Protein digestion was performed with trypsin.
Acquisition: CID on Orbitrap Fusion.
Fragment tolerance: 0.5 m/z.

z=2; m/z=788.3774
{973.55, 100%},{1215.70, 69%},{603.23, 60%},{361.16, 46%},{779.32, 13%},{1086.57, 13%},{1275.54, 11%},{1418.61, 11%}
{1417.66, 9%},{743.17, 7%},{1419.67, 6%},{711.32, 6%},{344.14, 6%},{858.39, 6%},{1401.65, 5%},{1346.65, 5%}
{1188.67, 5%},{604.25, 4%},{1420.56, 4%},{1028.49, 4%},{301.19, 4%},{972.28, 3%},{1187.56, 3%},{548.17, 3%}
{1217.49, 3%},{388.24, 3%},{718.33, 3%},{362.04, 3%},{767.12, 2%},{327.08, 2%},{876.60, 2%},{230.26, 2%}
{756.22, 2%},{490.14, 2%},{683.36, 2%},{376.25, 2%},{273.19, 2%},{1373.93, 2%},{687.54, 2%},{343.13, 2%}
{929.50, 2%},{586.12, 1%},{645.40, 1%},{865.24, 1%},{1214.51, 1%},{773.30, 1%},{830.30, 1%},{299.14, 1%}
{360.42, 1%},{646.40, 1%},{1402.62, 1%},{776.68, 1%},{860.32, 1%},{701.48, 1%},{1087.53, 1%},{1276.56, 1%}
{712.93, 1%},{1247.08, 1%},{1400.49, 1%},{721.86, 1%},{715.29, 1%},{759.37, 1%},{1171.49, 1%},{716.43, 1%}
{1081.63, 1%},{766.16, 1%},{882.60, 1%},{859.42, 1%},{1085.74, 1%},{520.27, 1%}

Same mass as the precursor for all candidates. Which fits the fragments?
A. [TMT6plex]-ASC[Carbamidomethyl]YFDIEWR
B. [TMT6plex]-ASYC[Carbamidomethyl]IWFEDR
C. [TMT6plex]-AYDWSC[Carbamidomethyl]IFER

Select A ([TMT6plex]-ASC[Carbamidomethyl]YFDIEWR). A count of matched b and y ions gives 17 for A, 8 for B and 3 for C.

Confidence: 99%
Peak identities: 361.16 [y2+], 603.23 [y4+], 718.33 [y5+], 1028.49 [y7+], 1275.54 [y9+], 301.19 [b1+], 388.24 [b2+], 548.17 [b3+], 711.32 [b4+], 858.39 [b5+], 973.55 [b6+], 1086.57 [b7+], 1215.70 [b8+], 1401.65 [b9+], 344.14 [y2-NH3+], 1187.56 [a8+], 779.32 [parent-H2O++], 362.04 [y2+ M+1], 604.25 [y4+ M+1], 859.42 [b5+ M+1], 1087.53 [b7+ M+1], 1276.56 [y9+ M+1], 1402.62 [b9+ M+1]